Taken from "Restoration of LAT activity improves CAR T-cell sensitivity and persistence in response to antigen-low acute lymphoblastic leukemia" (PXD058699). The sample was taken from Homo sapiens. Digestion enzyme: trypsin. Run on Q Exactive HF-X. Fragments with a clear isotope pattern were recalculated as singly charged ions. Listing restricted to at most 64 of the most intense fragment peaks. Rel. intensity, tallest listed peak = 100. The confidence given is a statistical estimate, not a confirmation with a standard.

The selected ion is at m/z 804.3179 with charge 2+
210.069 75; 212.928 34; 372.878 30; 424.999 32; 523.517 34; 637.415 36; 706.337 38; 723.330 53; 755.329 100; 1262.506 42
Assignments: no assignments
Proposed sequence: unidentified